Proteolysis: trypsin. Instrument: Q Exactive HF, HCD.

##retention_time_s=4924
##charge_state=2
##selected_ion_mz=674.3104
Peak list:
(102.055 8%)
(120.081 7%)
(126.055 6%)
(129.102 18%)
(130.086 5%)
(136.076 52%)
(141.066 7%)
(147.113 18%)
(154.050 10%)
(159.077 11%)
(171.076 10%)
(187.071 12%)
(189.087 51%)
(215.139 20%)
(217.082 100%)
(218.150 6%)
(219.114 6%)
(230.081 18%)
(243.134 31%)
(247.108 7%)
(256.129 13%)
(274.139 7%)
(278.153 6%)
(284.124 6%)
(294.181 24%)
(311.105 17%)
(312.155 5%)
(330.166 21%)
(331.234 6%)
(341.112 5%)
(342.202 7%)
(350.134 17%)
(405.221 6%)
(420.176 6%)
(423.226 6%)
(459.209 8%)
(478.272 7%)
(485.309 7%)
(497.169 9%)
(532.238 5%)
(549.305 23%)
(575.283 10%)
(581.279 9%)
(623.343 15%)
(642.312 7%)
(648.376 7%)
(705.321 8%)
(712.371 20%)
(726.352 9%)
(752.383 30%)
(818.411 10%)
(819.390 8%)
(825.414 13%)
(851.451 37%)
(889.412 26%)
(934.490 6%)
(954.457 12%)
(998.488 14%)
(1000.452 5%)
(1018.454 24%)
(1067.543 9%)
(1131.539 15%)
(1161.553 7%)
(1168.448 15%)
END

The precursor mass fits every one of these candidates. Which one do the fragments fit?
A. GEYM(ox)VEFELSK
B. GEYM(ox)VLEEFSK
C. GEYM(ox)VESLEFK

C = GEYM(ox)VESLEFK. Matched b and y ion counts: 10 for A, 9 for B and 12 for C.

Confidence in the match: 99%
Matched peaks: 136.076 is imm. Y; 851.451 is y7; 752.383 is y6; 294.181 is y2; 330.166 is int. ESL; 129.102 is y1-H2O; 147.113 is y1; 350.134 is b3; 623.343 is y5; 998.488 is y8; 187.071 is b2; 159.077 is a2; 581.279 is y9++; 497.169 is b4; 459.209 is int. ESLE; 102.055 is imm. E; 642.312 is precursor-CH4SO++; 1161.553 is y9; 120.081 is imm. F; 934.490 is y8-CH4SO; 423.226 is y3; 130.086 is y1-NH3; 312.155 is int. ESL-H2O; 532.238 is b5-CH4SO